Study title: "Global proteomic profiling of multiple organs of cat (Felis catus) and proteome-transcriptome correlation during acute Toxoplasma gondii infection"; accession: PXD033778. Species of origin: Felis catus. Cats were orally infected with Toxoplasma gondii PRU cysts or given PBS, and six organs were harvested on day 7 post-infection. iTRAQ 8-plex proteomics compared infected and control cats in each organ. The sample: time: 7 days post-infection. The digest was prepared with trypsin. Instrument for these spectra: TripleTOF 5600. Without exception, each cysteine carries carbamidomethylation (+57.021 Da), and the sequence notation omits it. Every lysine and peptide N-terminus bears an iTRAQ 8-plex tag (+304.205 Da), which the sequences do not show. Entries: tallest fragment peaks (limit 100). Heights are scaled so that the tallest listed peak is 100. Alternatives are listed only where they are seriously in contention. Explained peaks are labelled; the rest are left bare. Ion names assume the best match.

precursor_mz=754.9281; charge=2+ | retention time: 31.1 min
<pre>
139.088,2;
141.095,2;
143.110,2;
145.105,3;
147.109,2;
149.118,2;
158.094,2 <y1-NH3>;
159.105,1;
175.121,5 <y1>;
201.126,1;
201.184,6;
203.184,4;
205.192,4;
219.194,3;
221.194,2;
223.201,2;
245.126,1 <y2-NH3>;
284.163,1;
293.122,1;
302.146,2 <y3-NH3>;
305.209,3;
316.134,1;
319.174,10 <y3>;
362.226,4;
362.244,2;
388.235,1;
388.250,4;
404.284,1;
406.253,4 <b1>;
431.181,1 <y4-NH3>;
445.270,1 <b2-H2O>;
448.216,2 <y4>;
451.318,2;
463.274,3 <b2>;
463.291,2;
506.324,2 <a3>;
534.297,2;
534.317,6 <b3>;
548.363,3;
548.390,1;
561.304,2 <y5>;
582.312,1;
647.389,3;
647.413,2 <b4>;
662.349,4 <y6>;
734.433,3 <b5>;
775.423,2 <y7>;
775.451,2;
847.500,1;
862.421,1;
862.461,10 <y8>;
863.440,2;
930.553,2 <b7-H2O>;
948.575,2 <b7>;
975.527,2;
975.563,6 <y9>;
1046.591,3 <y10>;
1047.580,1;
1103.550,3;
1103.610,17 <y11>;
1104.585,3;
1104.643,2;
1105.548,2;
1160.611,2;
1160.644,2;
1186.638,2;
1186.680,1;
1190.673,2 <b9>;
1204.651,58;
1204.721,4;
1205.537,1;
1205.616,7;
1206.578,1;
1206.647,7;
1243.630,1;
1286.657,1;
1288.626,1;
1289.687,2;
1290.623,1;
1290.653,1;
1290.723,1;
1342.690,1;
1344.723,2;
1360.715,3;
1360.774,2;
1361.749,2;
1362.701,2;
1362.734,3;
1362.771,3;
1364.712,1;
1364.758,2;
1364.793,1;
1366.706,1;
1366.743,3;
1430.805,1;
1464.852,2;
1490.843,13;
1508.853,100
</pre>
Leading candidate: TGAISLTLEGSR
Match confidence: almost certain
Modifications: only the fixed ones; Theoretical neutral mass: 1507.8513 Da; Precursor mass error: -6.4 ppm; Matched intensity: 23%; Bonds covered: 10 of 11; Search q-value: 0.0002; Source protein: Cadherin 17 (CDH17, A0ABI7Z8Y2); Residues: 214-225; Protein's organism: Felis catus; Observed mass: 1507.842 Da